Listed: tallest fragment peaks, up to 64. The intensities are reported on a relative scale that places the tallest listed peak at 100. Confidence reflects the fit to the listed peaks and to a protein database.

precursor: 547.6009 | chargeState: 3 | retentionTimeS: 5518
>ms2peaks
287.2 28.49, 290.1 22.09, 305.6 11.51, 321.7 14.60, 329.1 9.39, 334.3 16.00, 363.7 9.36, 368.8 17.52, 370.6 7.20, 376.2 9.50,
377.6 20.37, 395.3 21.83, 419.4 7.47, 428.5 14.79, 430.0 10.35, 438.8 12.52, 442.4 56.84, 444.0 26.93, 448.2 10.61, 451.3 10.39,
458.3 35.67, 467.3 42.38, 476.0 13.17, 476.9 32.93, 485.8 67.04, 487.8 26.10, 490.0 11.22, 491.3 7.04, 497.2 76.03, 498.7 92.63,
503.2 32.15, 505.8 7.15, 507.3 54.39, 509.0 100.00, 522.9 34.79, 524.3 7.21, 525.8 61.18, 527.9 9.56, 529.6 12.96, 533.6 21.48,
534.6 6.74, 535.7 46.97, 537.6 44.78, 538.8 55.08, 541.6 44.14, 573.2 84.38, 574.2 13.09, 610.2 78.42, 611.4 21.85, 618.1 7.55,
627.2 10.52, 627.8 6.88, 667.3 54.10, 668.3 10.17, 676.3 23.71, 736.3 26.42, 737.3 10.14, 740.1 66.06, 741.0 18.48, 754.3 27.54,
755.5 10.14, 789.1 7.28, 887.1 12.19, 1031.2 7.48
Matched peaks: [(290.1, "y2"), (476.0, "y4"), (573.2, "y5"), (740.1, "y6"), (370.6, "y6++"), (887.1, "y7"), (444.0, "y7++"), (487.8, "y8++"), (1031.2, "y9"), (329.1, "b1"), (497.2, "b3"), (610.2, "b4"), (667.3, "b5"), (754.3, "b6"), (377.6, "b6++"), (451.3, "b7++"), (676.3, "b11++"), (321.7, "y6-H3PO4++"), (789.1, "y7-H3PO4"), (395.3, "y7-H3PO4++"), (467.3, "y9-H3PO4++"), (736.3, "b6-H2O"), (368.8, "b6-H2O++"), (485.8, "b8-H3PO4++"), (525.8, "b8-H2O++"), (627.2, "b11-H3PO4++"), (541.6, "precursor-H2O+++"), (574.2, "y5 isotope"), (611.4, "b4 isotope"), (668.3, "b5 isotope"), (737.3, "b6-H2O isotope"), (741.0, "y6 isotope")]
Likeliest peptide: [TMT6plex]-VPAIGSFS[Phospho]PGEDR, probability 99%
Elemental formula: C66[13C]4H111N17[15N]O25P; Error: -0.1 ppm; Share of listed intensity explained: 54%; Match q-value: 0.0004

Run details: The biological material was derived from Mus musculus. Urea lysis, reduction/alkylation, Lys-C/trypsin digestion, TMT16plex (heart, kidney) or TMT11plex (liver) labelling with pooled reference channel, Fe-NTA phosphopeptide enrichment; nanoLC on Orbitrap Eclipse/Lumos, SPS-MS3, FAIMS. Recorded for this sample: strain: Collaborative Cross strains (mixed in multiplex); material: liver; treatment: fasted 6 hours; extract: Fe-NTA phosphopeptide enrichment; multiplexed samples: male and female mice of 58 Collaborative Cross strains plus pooled reference. The sample was digested using trypsin. Fragmentation method: CID. Fragment m/z values are accurate only to about 0.5.